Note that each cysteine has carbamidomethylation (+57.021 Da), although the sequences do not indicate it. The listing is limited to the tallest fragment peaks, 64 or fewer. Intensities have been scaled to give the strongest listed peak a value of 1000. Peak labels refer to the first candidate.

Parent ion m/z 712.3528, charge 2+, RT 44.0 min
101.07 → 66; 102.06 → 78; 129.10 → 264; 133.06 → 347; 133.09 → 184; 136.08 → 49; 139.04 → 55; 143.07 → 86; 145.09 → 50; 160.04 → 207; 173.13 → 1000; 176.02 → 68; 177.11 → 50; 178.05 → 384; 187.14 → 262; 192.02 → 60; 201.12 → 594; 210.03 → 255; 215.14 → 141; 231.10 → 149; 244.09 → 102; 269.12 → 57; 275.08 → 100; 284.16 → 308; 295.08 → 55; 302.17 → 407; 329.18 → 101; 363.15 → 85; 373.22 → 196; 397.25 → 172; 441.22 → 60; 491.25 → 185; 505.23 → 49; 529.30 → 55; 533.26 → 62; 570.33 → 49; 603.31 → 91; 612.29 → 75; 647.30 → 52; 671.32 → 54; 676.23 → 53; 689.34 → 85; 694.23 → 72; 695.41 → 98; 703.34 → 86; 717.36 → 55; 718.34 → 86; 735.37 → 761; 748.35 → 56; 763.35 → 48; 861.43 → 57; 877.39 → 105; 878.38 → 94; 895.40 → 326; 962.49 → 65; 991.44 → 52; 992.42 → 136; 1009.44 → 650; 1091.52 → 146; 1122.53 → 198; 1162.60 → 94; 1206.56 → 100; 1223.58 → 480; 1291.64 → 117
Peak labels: 102.06 -> imm E, 133.06 -> y1+, 173.13 -> a2+, 187.14 -> internal TI-CO, 201.12 -> b2+, 215.14 -> internal TI, 231.10 -> internal TE, 244.09 -> y2-H2O+, 275.08 -> internal NC, 284.16 -> b3-H2O+, 302.17 -> b3+, 329.18 -> internal TIN, 363.15 -> y3+, 373.22 -> internal PFK, 397.25 -> b4-H2O+, 491.25 -> y4+, 505.23 -> y8++, 529.30 -> b5+, 533.26 -> internal CPFK, 603.31 -> internal PFKTE, 612.29 -> y10++, 671.32 -> b6-H2O+, 689.34 -> b6+, 703.34 -> precursor-H2O++, 717.36 -> y6-H2O+, 718.34 -> y6-NH3+, 735.37 -> y6+, 877.39 -> y7-H2O+, 878.38 -> y7-NH3+, 895.40 -> y7+, 991.44 -> y8-H2O+, 992.42 -> y8-NH3+, 1009.44 -> y8+, 1122.53 -> y9+, 1162.60 -> b10+, 1206.56 -> y10-NH3+, 1223.58 -> y10+, 1291.64 -> b11+
Sequence: TVTINCPFKTEN
Confidence: 99%
Mods: only the fixed ones
Formula: C61H98N16O21S
Calculated mass: 1422.6813 Da
Mass error: +6.8 ppm
Explained intensity: 75%
Backbone bonds with an ion: 9 of 11
Source protein: Polymeric immunoglobulin receptor (PIGR, P01833)
Species: Homo sapiens
Observed mass: 1422.691 Da

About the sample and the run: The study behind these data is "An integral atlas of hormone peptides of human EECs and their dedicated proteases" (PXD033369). The sample analysed here came from Homo sapiens. Conditions of this sample: genotype: wild type. Digestion enzyme: none used. The mass spectrometer used for acquisition was Orbitrap Exploris 480.